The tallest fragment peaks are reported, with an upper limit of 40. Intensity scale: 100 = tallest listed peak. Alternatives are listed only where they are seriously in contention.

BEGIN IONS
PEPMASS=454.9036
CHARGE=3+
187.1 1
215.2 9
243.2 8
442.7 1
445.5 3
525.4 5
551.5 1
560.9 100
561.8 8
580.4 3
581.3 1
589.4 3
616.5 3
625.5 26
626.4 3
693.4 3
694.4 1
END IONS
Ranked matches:
- IEAAREEEFIR (0.90)
Elemental formula: C59H95N17O20
Monoisotopic mass: 1361.6939 Da
Matched intensity: 87%
Cleavages seen: 4 of 10
Order taken from the database: A4-E6, E7-R11
Labelled peaks: 215.2 = a2, 243.2 = b2, 525.4 = y8++, 560.9 = y9++, 616.5 = y10-H2O++, 625.5 = y10++, 693.4 = y5, 694.4 = y5 iso1

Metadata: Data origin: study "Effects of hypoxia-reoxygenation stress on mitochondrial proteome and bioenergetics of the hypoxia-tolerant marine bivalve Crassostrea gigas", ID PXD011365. The biological material was derived from Magallana gigas. Recorded for this sample: material: gill mitochondria; extract: phosphoprotein-enriched mitochondrial proteins. The digestion used trypsin. Fragments were measured at unit resolution, so match them within 0.5 m/z.